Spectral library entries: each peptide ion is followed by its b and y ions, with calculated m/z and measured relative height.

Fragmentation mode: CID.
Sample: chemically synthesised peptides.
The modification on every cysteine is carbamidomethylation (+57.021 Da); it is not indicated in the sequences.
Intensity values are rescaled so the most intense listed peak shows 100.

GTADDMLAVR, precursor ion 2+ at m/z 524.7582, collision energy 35
> 159.076 6 b2;
> 175.119 31 y1;
> 230.114 3 b3;
> 274.187 41 y2;
> 345.140 100 b4;
> 445.724 39 y8^2;
> 458.309 53 y4;
> 460.167 16 b5;
> 496.247 19 y9^2;
> 589.349 31 y5;
> 591.208 20 b6;
> 704.292 80 b7;
> 775.329 23 b8;
> 819.403 50 y7;
> 874.398 44 b9;
> 890.440 61 y8

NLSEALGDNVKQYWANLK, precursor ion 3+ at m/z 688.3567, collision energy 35
> 228.134 5 b2;
> 260.197 1 y2;
> 315.166 1 b3;
> 374.240 1 y3;
> 445.277 3 y4;
> 461.743 2 y7^2;
> 515.246 1 b5;
> 571.296 1 b11^2;
> 575.324 2 y9^2;
> 628.330 3 b6;
> 631.356 6 y5;
> 632.346 5 y10^2;
> 635.325 3 b12^2;
> 716.857 1 b13^2;
> 718.370 18 y12^2;
> 774.912 5 y13^2;
> 794.420 4 y6;
> 800.378 2 b8;
> 809.897 2 b14^2;
> 810.431 13 y14^2;
> 845.415 1 b15^2;
> 874.952 8 y15^2;
> 902.437 4 b16^2;
> 914.421 1 b9;
> 918.468 100 y16^2;
> 922.478 4 y7;
> 958.979 2 b17^2;
> 975.010 2 y17^2

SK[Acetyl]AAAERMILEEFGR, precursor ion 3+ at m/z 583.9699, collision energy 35
> 258.145 8 b2;
> 329.182 10 b3;
> 375.693 1 y6^2;
> 379.209 5 y3;
> 400.219 2 b4;
> 444.224 5 b8^2;
> 500.766 8 b9^2;
> 508.251 5 y4;
> 557.308 5 b10^2;
> 575.805 2 y9^2;
> 621.829 2 b11^2;
> 637.294 10 y5;
> 640.327 3 y10^2;
> 675.845 10 y11^2;
> 686.350 2 b12^2;
> 711.364 37 y12^2;
> 746.882 100 y13^2;
> 750.378 15 y6;
> 863.462 1 y7;
> 887.440 3 b8;
> 1000.524 3 b9

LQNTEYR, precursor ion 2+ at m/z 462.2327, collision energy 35
> 175.119 3 y1;
> 242.150 33 b2;
> 338.182 15 y2;
> 341.661 1 y5^2;
> 356.193 6 b3;
> 405.691 14 y6^2;
> 467.225 2 y3;
> 568.273 14 y4;
> 586.283 6 b5;
> 682.315 100 y5;
> 749.346 1 b6;
> 810.374 3 y6

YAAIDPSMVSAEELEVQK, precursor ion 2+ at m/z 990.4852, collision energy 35
> 306.145 5 b3;
> 374.240 4 y3;
> 419.229 5 b4;
> 503.282 5 y4;
> 534.256 21 b5;
> 566.298 2 y10^2;
> 616.366 4 y5;
> 718.341 2 b7;
> 723.861 9 y13^2;
> 745.409 6 y6;
> 781.374 6 y14^2;
> 837.916 2 y15^2;
> 849.381 11 b8;
> 873.435 15 y16^2;
> 874.452 8 y7;
> 945.489 11 y8;
> 948.450 20 b9;
> 1032.521 43 y9;
> 1035.482 5 b10;
> 1106.519 4 b11;
> 1131.589 20 y10;
> 1235.561 4 b12;
> 1262.630 5 y11;
> 1349.662 4 y12;
> 1364.604 3 b13;
> 1446.714 100 y13;
> 1477.688 5 b14;
> 1561.741 47 y14;
> 1606.730 6 b15;
> 1674.825 3 y15;
> 1705.799 4 b16;
> 1745.863 1 y16;
> 1833.858 4 b17

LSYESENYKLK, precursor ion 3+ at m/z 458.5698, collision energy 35
> 147.113 8 y1;
> 201.123 18 b2;
> 260.197 26 y2;
> 276.181 2 y4^2;
> 333.203 29 y5^2;
> 364.187 2 b3;
> 388.292 8 y3;
> 397.724 3 y6^2;
> 441.240 30 y7^2;
> 493.229 12 b4;
> 505.761 9 y8^2;
> 551.355 1 y4;
> 557.756 9 b9^2;
> 580.261 5 b5;
> 587.293 97 y9^2;
> 614.298 4 b10^2;
> 630.809 100 y10^2;
> 665.398 37 y5;
> 709.304 15 b6;
> 794.441 2 y6;
> 881.473 11 y7;
> 1010.515 1 y8;
> 1114.505 2 b9

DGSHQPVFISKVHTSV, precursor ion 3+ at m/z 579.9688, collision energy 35
> 205.118 3 y2;
> 263.106 2 b5^2;
> 306.166 7 y3;
> 311.633 2 b6^2;
> 361.167 9 b7^2;
> 379.214 8 y7^2;
> 397.147 5 b4;
> 434.701 18 b8^2;
> 435.756 7 y8^2;
> 443.225 5 y4;
> 491.243 14 b9^2;
> 509.290 17 y9^2;
> 525.205 16 b5;
> 534.759 33 b10^2;
> 542.293 100 y5;
> 598.807 5 b11^2;
> 607.351 11 y11^2;
> 622.258 5 b6;
> 648.341 6 b12^2;
> 670.388 8 y6;
> 671.380 8 y12^2;
> 716.870 37 b13^2;
> 721.326 26 b7;
> 739.909 15 y13^2;
> 757.420 36 y7;
> 767.394 18 b14^2;
> 783.425 1 y14^2;
> 810.910 4 b15^2;
> 811.936 6 y15^2;
> 868.395 31 b8;
> 870.504 16 y8;
> 981.479 9 b9;
> 1017.573 11 y9;
> 1068.511 2 b10

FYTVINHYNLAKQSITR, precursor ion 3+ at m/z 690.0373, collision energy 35
> 311.139 5 b2;
> 366.722 2 y6^2;
> 412.187 5 b3;
> 458.782 1 y8^2;
> 476.283 5 y4;
> 511.255 1 b4;
> 515.804 2 y9^2;
> 519.756 3 b8^2;
> 576.777 1 b9^2;
> 597.336 6 y10^2;
> 604.341 10 y5;
> 624.339 2 b5;
> 633.319 2 b10^2;
> 665.865 6 y11^2;
> 722.886 15 y12^2;
> 732.436 6 y6;
> 779.428 46 y13^2;
> 796.915 2 b13^2;
> 803.473 4 y7;
> 828.963 31 y14^2;
> 875.441 1 b7;
> 879.487 100 y15^2;
> 916.557 1 y8;
> 961.018 8 y16^2;
> 1030.600 2 y9;
> 1193.664 1 y10;
> 1336.668 2 b11

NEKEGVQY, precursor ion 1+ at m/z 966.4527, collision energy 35
> 310.140 3 y2;
> 372.188 6 b3;
> 409.208 1 y3;
> 466.230 7 y4;
> 501.230 31 b4;
> 558.252 12 b5;
> 595.272 7 y5;
> 657.320 93 b6;
> 723.367 66 y6;
> 785.379 100 b7;
> 852.410 9 y7